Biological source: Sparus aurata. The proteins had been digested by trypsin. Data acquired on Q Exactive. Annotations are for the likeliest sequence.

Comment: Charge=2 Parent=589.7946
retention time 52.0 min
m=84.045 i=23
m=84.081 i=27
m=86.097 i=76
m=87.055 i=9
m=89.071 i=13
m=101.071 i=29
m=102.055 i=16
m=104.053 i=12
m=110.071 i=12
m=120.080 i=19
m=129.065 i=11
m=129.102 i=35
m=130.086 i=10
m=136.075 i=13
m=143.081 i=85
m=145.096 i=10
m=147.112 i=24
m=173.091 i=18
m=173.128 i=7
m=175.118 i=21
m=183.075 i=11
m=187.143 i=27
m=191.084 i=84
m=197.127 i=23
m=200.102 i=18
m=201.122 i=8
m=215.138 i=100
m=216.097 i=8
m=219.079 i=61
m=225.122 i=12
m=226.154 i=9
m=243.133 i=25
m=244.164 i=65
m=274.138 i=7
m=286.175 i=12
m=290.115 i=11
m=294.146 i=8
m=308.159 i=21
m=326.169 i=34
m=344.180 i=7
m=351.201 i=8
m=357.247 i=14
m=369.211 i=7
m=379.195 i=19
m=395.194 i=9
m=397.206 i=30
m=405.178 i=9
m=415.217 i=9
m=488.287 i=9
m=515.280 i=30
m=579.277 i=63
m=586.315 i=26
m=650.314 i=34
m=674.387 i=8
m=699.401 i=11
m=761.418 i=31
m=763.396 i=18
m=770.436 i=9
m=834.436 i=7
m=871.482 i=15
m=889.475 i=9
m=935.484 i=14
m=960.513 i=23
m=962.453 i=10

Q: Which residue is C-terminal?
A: K (lysine).

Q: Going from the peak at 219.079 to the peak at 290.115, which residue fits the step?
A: The gap equals 71.036 and corresponds to alanine (A), which has a residue mass of 71.037.

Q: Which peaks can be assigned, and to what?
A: 84.045 (Q-17 immonium); 84.081 (K-17 immonium); 86.097 (L/I immonium); 101.071 (Q immonium); 104.053 (M immonium); 129.102 (y1-18); 130.086 (y1-17); 147.112 (y1); 191.084 (a2); 219.079 (b2); 226.154 (y2-18); 244.164 (y2); 274.138 (SSV internal); 290.115 (b3); 357.247 (y3); 405.178 (SSVM internal); 488.287 (y4); 674.387 (y6); 761.418 (y7); 889.475 (y8); 960.513 (y9)

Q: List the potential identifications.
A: SMAQSSVMLPK [90%]
Probable co-eluting peptide: EITALAPSTM(+15.99)K, 2+, precursor 589.31. Ions: 243.133 (b2); 294.146 (y2); 344.180 (b3); 395.194 (y3); 415.217 (b4); 579.277 (y5); 650.314 (y6); 763.396 (y7); 834.436 (y8); 935.484 (y9)